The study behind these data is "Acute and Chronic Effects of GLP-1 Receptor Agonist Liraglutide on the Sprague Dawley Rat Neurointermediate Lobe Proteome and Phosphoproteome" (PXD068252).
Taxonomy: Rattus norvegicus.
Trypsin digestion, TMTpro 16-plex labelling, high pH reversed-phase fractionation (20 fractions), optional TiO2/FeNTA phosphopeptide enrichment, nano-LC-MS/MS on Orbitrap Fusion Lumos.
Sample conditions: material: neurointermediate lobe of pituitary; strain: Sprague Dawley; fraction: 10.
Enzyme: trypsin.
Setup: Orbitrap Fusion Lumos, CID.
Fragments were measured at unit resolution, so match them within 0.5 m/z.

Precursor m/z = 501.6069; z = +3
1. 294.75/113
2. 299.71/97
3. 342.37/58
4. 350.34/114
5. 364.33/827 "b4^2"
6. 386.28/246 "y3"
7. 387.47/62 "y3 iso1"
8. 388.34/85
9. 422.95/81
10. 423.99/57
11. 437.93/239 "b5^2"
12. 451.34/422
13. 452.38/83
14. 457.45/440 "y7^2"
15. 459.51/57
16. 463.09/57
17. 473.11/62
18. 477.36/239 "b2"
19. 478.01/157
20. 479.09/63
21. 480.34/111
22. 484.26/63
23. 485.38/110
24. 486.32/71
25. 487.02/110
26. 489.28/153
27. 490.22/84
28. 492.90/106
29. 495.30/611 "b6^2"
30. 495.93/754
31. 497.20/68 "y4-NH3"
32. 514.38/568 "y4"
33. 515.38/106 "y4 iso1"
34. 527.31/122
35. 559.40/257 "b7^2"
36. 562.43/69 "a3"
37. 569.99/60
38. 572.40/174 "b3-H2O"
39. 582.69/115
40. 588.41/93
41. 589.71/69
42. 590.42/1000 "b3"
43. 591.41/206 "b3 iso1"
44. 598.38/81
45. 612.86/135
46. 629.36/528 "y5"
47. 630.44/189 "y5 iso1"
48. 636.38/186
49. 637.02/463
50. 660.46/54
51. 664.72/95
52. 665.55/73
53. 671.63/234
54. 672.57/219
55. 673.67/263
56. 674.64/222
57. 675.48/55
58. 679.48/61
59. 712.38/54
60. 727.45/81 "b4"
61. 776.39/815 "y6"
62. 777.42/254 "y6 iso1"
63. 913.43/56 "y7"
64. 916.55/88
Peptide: [TMTpro]-ATLHFDQPNR (prob. 0.99)
Explained intensity: 55% | Bond coverage: 6 of 9 | Organism: Rattus norvegicus | Precursor neutral mass: 1501.799 Da | Order not shown by the fragments: A1-T2, P8-R10